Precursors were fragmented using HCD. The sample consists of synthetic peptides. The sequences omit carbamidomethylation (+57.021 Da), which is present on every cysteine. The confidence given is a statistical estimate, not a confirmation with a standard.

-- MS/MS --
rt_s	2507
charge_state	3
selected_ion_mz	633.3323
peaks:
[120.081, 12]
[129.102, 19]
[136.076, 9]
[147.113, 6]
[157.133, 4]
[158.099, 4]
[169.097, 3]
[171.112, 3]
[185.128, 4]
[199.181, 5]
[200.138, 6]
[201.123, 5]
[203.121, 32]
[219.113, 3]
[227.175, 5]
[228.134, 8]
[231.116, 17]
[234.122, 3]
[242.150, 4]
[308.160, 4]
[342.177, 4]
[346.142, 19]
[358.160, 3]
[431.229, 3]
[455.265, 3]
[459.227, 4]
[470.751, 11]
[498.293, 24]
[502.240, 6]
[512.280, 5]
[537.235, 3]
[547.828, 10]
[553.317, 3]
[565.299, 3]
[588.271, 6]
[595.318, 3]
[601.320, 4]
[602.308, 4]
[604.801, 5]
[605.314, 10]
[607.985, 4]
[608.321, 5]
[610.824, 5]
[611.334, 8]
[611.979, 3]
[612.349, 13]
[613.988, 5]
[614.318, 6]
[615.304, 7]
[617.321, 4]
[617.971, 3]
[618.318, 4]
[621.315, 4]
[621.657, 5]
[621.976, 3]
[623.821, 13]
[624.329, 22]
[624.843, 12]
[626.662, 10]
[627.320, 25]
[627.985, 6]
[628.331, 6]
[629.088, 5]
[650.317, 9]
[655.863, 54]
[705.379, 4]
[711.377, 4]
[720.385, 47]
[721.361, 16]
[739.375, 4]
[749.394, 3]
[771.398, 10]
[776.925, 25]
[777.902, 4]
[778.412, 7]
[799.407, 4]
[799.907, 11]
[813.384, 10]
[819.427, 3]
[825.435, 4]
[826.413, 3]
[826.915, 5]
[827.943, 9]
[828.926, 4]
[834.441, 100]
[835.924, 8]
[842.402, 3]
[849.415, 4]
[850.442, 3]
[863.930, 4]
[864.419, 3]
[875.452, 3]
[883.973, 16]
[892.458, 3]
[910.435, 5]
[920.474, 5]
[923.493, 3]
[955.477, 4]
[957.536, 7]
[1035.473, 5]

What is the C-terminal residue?
R = arginine.

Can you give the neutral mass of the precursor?
The calculation (m/z − 1.00728) × 3 returns 1896.975 Da.

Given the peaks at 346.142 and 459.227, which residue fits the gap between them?
A difference of 113.085 is observed; it matches leucine or isoleucine (L/I), residue mass 113.084.

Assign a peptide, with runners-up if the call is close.
MVDLESEVPPLPPRYR [confident]

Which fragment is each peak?
498.293 is y8²⁺, 547.828 is y9²⁺, 612.349 is y10²⁺, 655.863 is y11²⁺, 720.385 is y12²⁺, 776.925 is y13²⁺, 834.441 is y14²⁺, 883.973 is y15²⁺, 231.116 is b2, 346.142 is b3, 459.227 is b4, 588.271 is b5, 711.377 is y12-H2O²⁺, 825.435 is y14-H2O²⁺, 875.452 is y15-NH3²⁺, 203.121 is a2, 431.229 is a4, 358.160 is internal DLE, 136.076 is immonium Y